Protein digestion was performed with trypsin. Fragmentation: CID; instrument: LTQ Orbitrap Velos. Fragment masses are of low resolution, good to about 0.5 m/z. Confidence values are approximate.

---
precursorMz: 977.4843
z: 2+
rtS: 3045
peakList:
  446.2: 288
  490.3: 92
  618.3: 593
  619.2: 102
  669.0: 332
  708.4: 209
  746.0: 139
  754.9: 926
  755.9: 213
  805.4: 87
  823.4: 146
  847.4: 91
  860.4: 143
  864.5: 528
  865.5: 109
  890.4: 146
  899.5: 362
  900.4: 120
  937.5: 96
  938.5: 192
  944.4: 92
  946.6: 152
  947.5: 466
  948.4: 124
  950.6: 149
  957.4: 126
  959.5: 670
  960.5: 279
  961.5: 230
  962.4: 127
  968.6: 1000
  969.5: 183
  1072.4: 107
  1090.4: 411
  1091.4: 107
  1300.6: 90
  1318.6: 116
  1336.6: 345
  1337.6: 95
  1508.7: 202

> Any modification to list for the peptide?
Yes, record a TMT 6/10/11-plex tag on the N-terminus.

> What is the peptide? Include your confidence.
1) (tmt)-TDGDIEDDRLAAMFR | 99%

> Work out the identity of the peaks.
968.6: precursor-18^2, 754.9: y13^2, 618.3: b4, 864.5: y7, 1090.4: b8, 1336.6: y11, 669.0: y11^2, 446.2: b2, 708.4: y6, 1508.7: y13, 890.4: b14^2, 860.4: b6, 746.0: y13-18^2, 957.4: b7-18, 1318.6: y11-18, 865.5: y7 M+1, 1072.4: b8-18, 1091.4: b8 M+1, 619.2: b4 M+1, 1337.6: y11 M+1, 490.3: y8^2, 847.4: y7-17

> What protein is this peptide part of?
Acetyl-CoA carboxylase 1 (Acaca, Q5SWU9), residues 1294 to 1308.

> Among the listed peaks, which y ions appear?
y6, y7, y8, y11 and y13.

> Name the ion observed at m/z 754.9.
The peak at m/z 754.9 belongs to y13^2, i.e. the last 13 residues (GDIEDDRLAAMFR), charge 2+.